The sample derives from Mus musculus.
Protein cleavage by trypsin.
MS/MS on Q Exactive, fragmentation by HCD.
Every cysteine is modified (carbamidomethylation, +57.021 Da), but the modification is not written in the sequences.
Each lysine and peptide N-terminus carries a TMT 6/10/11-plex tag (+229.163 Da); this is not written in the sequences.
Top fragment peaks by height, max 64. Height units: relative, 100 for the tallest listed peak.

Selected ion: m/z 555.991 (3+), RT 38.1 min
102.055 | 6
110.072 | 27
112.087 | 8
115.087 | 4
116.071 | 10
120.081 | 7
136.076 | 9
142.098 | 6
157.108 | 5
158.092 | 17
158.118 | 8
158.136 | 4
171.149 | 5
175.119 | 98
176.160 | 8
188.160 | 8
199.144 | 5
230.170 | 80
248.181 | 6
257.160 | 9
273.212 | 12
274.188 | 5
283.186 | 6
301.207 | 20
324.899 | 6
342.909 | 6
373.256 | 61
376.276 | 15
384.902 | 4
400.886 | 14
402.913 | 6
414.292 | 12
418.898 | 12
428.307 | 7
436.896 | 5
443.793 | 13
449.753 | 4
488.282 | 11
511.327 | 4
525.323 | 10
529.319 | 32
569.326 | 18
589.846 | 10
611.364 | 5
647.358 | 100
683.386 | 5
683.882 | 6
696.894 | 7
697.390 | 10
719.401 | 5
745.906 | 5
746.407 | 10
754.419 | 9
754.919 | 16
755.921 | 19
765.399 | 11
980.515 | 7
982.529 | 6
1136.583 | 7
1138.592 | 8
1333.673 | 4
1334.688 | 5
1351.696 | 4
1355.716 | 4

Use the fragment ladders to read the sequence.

Precursor m/z 555.991, charge 3+, neutral mass 1664.951 Da.

The y ions, taken from the C-terminus, build up from water plus a proton (19.018):
y1 175.119: +156.101 = R
y2 274.188: +99.069 = V
y3 373.256: +99.068 = V
y4 488.282: +115.026 = D
Between the last y ion and the whole peptide (MH+): 1177.68 = residues not identified by this step

Series: b; read from: N-terminus; start: a proton (1.007):
b1 301.207: +300.200 = A with the terminal +229.16
b2 414.292: +113.085 = L/I
b3 529.319: +115.027 = D

Given the precursor mass, the b ion at 529.319 and the y ion at 488.282 break bonds that are 649.36 apart: residues not identified by this step

So far the sequence reads ALD{649.36}DVVR, with masses in place of the unread parts. I and L are not distinguished.

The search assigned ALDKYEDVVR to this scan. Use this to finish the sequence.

The gap of 649.36 is K[TMT6plex]YE, calculated 649.364.
Total: 1664.950 Da calculated, 1664.951 Da from the precursor.

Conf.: very high
Matched peaks: [(647.358, "b(7)++"), (175.119, "y(1)"), (230.170, "tag ion"), (373.256, "y(3)"), (529.319, "b(3)"), (301.207, "b(1)"), (569.326, "y(7)++"), (158.092, "y(1)-NH3"), (443.793, "b(4)++"), (273.212, "a(1)"), (414.292, "b(2)"), (765.399, "int DKYE"), (488.282, "y(4)"), (697.390, "b(8)++ isotope"), (589.846, "b(6)++"), (525.323, "b(5)++"), (136.076, "imm Y"), (257.160, "y(2)-NH3"), (112.087, "imm R-NH3"), (696.894, "b(8)++"), (102.055, "imm E"), (683.882, "y(9)++ isotope"), (157.108, "y(1)-H2O"), (274.188, "y(2)"), (171.149, "int VV-CO"), (683.386, "y(9)++"), (199.144, "int VV")]